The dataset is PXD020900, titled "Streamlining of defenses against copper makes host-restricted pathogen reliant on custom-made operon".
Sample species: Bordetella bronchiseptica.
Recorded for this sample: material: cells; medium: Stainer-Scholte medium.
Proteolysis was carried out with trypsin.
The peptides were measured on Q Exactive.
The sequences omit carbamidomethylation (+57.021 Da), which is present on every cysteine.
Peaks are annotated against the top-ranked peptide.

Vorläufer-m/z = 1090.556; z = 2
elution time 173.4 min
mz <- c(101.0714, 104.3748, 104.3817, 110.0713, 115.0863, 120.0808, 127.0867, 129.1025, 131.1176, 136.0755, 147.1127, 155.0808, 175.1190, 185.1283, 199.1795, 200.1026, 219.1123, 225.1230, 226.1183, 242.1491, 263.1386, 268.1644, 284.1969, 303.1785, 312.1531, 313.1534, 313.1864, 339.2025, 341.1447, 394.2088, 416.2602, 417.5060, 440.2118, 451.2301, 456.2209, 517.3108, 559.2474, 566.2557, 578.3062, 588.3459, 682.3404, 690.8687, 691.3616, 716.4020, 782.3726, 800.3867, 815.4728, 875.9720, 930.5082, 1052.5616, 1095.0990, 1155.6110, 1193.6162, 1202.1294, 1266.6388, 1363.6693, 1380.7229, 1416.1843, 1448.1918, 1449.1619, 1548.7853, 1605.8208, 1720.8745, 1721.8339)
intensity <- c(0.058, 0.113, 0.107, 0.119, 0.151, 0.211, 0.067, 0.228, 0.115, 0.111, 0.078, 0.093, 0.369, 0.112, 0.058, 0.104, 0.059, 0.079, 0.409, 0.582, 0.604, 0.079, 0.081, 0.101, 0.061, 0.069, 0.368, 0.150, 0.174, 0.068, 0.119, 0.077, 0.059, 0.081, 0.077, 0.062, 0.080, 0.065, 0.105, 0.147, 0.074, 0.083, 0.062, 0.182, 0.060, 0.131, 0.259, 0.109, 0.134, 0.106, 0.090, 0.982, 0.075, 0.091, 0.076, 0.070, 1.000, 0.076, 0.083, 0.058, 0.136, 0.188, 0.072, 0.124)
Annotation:
101.07  imm(Q)
120.08  imm(F)
127.09  internal GP-CO
155.08  internal GP
175.12  y1
200.10  internal QA
219.11  internal AF
225.12  b2-NH3
226.12  internal PQ
242.15  b2
303.18  y2
313.19  b3
341.14  internal PQD
394.21  internal PAPQ
416.26  y3
440.21  internal PQDV
451.23  internal PQPQ
517.31  y4
566.26  internal PQPQD
578.31  y10++
588.35  y5
682.34  y12-NH3++
690.87  y12++
716.40  y6
782.37  b8-H2O
800.39  b8
815.47  y7
930.51  y8
1155.61  y10
1266.64  y11-NH3
1363.67  y12-NH3
1380.72  y12
1548.79  y14
1605.82  y15
1720.87  y16
Rank 1: LQAFDGPAPQPQDVQATLQR - 99%
Modifications: none
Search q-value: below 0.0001
Protein: Anhydro-N-acetylmuramic acid kinase (anmK, Q7WFC8)
Organism: Bordetella bronchiseptica
Observed mass: 2179.097 Da